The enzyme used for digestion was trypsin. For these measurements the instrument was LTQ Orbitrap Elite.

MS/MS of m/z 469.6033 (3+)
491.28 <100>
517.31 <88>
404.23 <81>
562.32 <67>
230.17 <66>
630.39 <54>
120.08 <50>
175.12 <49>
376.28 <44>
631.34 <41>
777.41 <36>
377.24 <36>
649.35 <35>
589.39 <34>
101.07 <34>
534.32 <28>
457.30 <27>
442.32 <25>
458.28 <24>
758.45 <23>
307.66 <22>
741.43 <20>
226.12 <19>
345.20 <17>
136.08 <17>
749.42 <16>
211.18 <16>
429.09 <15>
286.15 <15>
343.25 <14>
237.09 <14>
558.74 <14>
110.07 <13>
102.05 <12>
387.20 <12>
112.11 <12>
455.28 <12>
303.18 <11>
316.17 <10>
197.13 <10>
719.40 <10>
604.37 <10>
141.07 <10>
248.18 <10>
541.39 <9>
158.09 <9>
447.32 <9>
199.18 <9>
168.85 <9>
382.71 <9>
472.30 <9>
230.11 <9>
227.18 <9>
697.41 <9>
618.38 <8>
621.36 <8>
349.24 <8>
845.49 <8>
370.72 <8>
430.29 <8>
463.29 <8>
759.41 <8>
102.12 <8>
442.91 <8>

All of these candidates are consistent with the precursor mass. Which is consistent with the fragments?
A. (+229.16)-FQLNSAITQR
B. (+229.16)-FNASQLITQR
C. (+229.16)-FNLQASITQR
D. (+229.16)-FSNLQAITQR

Option B: (+229.16)-FNASQLITQR. How many b and y ions does each candidate match? 6 for A, 12 for B, 7 for C and 5 for D.

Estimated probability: 99%
Interpreted peaks:
- 491.28: b2
- 517.31: y4
- 404.23: y3
- 562.32: b3
- 230.17: intact tag
- 630.39: y5
- 120.08: immonium F
- 175.12: y1
- 631.34: b4-H2O
- 777.41: b5
- 377.24: b1
- 649.35: b4
- 101.07: immonium Q
- 534.32: a3
- 758.45: y6
- 741.43: y6-NH3
- 286.15: y2-NH3
- 387.20: y3-NH3
- 303.18: y2
- 158.09: y1-NH3
- 199.18: internal-LI-CO
- 230.11: internal-TQ
- 227.18: internal-LI
- 621.36: a4
- 349.24: a1
- 845.49: y7
- 370.72: y6-H2O²⁺
- 463.29: a2
- 759.41: b5-H2O